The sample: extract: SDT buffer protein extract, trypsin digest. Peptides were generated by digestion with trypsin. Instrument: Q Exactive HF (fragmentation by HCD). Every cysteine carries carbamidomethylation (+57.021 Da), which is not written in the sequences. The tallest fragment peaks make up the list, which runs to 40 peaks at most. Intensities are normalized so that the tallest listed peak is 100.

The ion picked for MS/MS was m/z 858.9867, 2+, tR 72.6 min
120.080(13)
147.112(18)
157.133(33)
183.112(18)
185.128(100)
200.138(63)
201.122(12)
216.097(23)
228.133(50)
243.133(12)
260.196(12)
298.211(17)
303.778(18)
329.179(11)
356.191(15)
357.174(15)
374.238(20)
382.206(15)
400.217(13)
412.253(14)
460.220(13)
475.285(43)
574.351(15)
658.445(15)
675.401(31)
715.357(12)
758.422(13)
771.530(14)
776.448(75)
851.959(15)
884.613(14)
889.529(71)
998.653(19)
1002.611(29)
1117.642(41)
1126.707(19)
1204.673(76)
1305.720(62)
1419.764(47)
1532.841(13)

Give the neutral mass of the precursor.
First m/z − 1.00728, then × 2: 1715.959 Da.

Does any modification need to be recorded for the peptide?
No reportable modification.

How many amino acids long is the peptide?
16 residues.

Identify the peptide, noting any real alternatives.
{"IALNTSDIITTVTNLK": "99%"}

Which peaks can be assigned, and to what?
y1 = 147.112; a2 = 157.133; internal TV-H2O = 183.112; b2 = 185.128; internal LN-CO = 200.138; internal TV = 201.122; internal NT = 216.097; internal LN = 228.133; y2 = 260.196; b3 = 298.211; internal LNT = 329.179; y3 = 374.238; internal ALNT = 400.217; b4 = 412.253; y4 = 475.285; y5 = 574.351; y6 = 675.401; b7 = 715.357; y7 = 776.448; y8 = 889.529; y9 = 1002.611; y10 = 1117.642; y11 = 1204.673; y12 = 1305.720; y13 = 1419.764; y14 = 1532.841

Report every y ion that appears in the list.
y1, y2, y3, y4, y5, y6, y7, y8, y9, y10, y11, y12, y13 and y14.

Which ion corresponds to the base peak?
m/z: 185.128 | Ion: b2 | Description: the first 2 residues (IA), charge 1+

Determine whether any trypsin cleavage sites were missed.
It has none.

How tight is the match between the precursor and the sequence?
That is an error of -4.7 ppm, since the calculated m/z is 858.9907.